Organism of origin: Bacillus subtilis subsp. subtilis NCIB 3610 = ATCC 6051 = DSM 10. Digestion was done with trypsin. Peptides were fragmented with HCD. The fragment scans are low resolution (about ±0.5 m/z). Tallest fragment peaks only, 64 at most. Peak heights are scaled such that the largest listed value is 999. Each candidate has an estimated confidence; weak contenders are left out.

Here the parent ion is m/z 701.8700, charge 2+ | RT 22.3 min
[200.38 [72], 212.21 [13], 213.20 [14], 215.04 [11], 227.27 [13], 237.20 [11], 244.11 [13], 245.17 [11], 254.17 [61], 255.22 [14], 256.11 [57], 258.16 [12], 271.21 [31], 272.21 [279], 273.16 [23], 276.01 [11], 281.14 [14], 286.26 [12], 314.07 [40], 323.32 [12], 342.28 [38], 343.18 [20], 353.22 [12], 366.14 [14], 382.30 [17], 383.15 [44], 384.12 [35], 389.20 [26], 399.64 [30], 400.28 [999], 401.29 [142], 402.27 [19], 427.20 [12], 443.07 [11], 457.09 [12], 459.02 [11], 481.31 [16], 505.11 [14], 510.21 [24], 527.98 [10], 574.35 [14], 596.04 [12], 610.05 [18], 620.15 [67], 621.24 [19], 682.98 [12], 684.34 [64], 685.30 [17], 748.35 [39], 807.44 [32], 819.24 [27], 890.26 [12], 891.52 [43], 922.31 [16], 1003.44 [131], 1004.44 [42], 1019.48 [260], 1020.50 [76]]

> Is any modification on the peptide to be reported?
No, none.

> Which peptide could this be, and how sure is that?
LAAKPDEYDPRK - 0.99

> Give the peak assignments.
b3 (256.11); y3-NH3 (383.15); y3 (400.28); y3 13C (401.29); y8²⁺ (510.21); y6 (807.44); b9 (1003.44); b9 13C (1004.44); y8 (1019.48); y8 13C (1020.50)

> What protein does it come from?
Probable fructose-bisphosphate aldolase (fbaA, P13243), residues 248 to 259.

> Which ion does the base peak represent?
The annotation at m/z 400.28 is y3, which stands for the last 3 residues (PRK), charge 1+.

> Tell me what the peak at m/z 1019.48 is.
That peak, m/z 1019.48, is y8: the last 8 residues (PDEYDPRK), charge 1+.